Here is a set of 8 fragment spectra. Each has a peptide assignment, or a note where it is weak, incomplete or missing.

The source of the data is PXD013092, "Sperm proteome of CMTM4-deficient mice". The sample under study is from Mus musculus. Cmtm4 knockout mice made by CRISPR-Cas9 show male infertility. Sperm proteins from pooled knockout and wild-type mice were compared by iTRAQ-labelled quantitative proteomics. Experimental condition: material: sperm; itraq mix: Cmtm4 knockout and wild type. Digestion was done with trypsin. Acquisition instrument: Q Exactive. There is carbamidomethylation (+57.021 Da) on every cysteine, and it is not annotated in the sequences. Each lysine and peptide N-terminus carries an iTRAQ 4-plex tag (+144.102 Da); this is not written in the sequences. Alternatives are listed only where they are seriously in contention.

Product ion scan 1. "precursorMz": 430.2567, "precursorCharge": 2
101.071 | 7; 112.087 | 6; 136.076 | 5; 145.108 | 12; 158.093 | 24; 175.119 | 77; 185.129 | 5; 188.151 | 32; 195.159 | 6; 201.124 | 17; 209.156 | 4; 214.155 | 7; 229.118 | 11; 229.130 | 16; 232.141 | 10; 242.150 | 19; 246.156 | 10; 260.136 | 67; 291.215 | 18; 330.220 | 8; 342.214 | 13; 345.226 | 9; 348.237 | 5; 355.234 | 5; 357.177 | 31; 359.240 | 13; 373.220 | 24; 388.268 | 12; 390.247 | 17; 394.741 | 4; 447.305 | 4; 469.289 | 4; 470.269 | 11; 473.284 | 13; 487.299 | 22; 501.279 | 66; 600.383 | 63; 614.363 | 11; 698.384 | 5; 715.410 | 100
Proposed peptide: unidentified

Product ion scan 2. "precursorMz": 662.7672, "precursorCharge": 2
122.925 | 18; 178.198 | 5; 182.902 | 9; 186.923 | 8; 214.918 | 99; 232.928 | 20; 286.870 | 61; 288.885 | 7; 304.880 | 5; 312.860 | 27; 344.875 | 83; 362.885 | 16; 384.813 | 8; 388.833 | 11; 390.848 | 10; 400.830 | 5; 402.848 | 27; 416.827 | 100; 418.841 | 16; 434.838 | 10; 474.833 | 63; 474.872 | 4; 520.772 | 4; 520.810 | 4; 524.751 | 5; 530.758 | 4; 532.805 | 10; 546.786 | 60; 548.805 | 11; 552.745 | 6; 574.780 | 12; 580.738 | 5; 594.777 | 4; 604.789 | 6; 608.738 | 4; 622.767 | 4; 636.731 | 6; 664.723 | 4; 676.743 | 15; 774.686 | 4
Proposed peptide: not identified

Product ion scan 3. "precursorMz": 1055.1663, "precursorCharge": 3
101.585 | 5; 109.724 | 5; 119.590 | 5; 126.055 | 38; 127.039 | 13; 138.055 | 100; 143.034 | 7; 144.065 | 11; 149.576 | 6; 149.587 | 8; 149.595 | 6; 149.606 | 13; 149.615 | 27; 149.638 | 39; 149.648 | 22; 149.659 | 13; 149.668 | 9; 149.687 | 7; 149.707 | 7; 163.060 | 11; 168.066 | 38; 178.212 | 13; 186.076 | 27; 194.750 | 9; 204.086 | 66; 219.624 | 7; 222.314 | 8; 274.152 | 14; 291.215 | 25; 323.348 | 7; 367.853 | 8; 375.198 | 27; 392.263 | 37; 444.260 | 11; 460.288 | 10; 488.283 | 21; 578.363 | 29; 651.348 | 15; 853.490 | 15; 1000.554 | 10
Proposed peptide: none found

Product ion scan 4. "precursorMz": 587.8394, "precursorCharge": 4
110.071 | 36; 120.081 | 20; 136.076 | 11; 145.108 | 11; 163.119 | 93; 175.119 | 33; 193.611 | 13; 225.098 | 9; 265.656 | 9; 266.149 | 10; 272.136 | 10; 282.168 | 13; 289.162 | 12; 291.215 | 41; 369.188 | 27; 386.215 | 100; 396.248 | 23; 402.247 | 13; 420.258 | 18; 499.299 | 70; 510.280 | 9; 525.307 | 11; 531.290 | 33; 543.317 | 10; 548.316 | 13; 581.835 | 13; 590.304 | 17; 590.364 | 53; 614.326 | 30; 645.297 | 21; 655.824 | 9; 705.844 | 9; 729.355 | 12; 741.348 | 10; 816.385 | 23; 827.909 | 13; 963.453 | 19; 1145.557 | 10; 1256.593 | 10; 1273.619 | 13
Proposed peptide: no reliable match

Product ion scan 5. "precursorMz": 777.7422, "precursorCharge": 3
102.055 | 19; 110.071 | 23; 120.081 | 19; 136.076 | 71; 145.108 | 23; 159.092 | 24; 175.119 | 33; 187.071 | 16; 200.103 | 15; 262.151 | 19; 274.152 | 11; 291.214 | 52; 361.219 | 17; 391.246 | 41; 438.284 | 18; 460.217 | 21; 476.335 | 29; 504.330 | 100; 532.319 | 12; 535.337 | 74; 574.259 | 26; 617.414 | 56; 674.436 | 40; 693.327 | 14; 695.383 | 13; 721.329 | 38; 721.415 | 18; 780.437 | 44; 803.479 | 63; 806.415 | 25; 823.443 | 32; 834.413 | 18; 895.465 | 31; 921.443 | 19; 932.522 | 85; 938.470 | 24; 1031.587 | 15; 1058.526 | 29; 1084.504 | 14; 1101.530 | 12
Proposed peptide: ERQQQEQQVTEENLRK (favoured, 75%); or none of these (outside chance, 25%)
Fragment matches: 102.055 -> imm. E | 145.108 -> intact tag | 274.152 -> b1 | 291.214 -> y1 | 674.436 -> y4 | 803.479 -> y5 | 823.443 -> y12++ | 932.522 -> y6

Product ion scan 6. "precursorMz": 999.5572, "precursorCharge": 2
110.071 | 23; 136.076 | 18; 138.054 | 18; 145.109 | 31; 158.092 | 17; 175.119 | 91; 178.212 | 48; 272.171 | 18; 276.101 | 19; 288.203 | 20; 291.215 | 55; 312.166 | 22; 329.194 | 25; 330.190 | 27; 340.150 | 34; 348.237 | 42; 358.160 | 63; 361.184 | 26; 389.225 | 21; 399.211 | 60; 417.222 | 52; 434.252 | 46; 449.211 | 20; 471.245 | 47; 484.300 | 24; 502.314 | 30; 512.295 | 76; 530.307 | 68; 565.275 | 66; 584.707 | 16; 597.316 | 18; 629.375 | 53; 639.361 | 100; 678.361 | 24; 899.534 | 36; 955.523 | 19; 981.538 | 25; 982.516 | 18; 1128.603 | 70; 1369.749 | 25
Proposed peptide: ANSLVLQPISQSQAEIR (probable, 90%)
Mods: only the fixed ones
From protein: Putative pre-mRNA-splicing factor ATP-dependent RNA helicase DHX32 (Dhx32, Q8BZS9)
Position in protein: 373-389
Fragment matches: 145.109 -> intact tag | 158.092 -> y1-NH3 | 175.119 -> y1 | 288.203 -> y2 | 330.190 -> b2 | 389.225 -> a3 | 399.211 -> b3-H2O | 417.222 -> b3 | 502.314 -> a4 | 512.295 -> b4-H2O | 530.307 -> b4 | 629.375 -> b5 | 1128.603 -> y10 | 1369.749 -> y12

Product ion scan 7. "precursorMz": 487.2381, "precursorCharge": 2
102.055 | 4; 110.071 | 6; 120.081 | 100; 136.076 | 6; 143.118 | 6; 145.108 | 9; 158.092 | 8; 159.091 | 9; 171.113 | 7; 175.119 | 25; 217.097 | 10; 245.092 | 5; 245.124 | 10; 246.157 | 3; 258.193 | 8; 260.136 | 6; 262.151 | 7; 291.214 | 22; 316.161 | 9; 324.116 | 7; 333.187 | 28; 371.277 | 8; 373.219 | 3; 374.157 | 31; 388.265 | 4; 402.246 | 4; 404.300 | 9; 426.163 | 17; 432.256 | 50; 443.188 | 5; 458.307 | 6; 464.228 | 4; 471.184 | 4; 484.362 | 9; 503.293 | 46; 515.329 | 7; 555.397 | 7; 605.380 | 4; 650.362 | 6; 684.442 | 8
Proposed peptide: no peptide assigned

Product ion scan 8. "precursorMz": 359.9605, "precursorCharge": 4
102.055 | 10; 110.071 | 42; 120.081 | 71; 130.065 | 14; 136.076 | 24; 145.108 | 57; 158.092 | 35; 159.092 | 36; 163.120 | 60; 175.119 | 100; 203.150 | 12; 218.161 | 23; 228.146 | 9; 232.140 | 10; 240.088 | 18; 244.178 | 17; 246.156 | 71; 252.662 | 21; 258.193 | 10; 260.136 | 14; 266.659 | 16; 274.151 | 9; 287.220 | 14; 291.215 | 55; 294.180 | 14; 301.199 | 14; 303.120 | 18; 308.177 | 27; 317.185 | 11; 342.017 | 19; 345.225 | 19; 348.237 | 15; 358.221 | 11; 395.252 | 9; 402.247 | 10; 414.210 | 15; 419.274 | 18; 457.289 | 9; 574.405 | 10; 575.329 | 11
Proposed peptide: HLHTLIFNAAR (uncertain, 50%); or none of these (uncertain, 50%)
Fragment matches: 110.071 -> imm. H | 120.081 -> imm. F | 145.108 -> intact tag | 158.092 -> y1-NH3 | 175.119 -> y1 | 228.146 -> y2-H2O | 246.156 -> y2 | 266.659 -> b3++ | 308.177 -> b4-H2O++ | 317.185 -> b4++ | 395.252 -> b2 | 414.210 -> y4-NH3